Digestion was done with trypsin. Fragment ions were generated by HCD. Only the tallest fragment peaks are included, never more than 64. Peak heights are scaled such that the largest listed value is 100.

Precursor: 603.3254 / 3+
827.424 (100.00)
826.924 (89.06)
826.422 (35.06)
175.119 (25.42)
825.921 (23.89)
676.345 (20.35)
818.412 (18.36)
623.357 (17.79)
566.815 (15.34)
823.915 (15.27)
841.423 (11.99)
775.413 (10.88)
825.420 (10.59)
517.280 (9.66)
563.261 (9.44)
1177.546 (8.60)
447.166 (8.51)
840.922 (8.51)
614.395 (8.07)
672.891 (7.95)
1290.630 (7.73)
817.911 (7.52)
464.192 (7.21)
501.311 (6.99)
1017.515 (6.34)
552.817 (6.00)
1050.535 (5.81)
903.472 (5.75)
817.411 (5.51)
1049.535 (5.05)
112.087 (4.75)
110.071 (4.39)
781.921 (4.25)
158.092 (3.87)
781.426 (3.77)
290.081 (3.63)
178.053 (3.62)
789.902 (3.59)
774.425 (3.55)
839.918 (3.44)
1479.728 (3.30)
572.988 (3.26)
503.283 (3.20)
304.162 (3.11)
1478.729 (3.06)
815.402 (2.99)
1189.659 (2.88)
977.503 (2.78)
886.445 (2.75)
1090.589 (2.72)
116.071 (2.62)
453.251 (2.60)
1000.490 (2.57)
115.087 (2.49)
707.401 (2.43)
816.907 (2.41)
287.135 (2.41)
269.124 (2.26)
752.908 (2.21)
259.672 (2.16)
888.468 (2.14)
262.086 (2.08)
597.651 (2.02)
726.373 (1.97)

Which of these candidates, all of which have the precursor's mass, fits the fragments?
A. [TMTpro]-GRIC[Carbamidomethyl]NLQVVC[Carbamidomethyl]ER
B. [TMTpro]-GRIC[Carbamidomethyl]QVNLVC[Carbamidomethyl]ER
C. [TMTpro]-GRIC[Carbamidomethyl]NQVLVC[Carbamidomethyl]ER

Candidate C, [TMTpro]-GRIC[Carbamidomethyl]NQVLVC[Carbamidomethyl]ER.

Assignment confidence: confident
Fragment annotation:
  112.087 imm(R-NH3)
  158.092 y1-NH3
  175.119 y1
  259.672 b2++
  287.135 y2-NH3
  304.162 y2
  447.166 y3-NH3
  453.251 b5++
  464.192 y3
  501.311 b2-NH3
  517.280 b6++
  563.261 y4
  566.815 b7++
  597.651 precursor-NH3+++
  614.395 b3-NH3
  623.357 b8++
  672.891 b9++
  676.345 y5
  752.908 b10++
  774.425 b4-NH3
  775.413 y6
  886.445 y7-NH3
  888.468 b5-NH3
  903.472 y7
  1000.490 y8-NH3
  1017.515 y8
  1177.546 y9
  1290.630 y10